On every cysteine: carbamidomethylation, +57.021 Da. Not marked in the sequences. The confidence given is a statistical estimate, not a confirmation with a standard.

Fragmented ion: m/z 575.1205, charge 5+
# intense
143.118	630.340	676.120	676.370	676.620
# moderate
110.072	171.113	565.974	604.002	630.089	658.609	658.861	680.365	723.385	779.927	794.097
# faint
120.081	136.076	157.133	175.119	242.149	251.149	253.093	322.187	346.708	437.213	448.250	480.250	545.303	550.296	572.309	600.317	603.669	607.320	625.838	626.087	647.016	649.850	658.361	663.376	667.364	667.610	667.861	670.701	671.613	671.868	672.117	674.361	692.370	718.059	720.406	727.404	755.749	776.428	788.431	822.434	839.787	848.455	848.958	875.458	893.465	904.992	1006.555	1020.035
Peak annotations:
y1: 175.119
y4: 448.250
y5: 545.303
y6: 692.370
y10 2+: 600.317
y11 2+: 649.850
y12 2+: 723.385
y13 2+: 779.927
y14 2+: 848.455
y14 3+: 565.974
y15 2+: 904.992
y15 3+: 603.669
y17 2+: 1020.035
y17 3+: 680.365
y18 3+: 718.059
y19 3+: 755.749
y20 3+: 794.097
y21 3+: 839.787
b2: 171.113
b3: 242.149
b6: 607.320
b7: 720.406
b16 3+: 604.002
b19 3+: 727.404
b20 3+: 776.428
y6-H2O: 674.361
a2: 143.118
internal LH: 251.149
internal HD: 253.093
internal ALH: 322.187
internal ALHD: 437.213
immonium H: 110.072
immonium F: 120.081
y14 2+ iso1: 848.958
Sequence: GLALHDILTEIHLFVHRVDFPSSVR [0.99]
Mods: none | Chemical formula: C132H207N37O35 | Precursor mass error: +3.7 ppm | Explained intensity: 47% | Stretches of unproven order: G1-L2, T9-E10, R17-D19, S22-V24

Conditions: The sample material stems from Homo sapiens. The sample: extract: K-GG peptide immunoprecipitation; dose: 15 mg protein input. The protein sample was treated with trypsin for digestion. Fragmentation technique: HCD.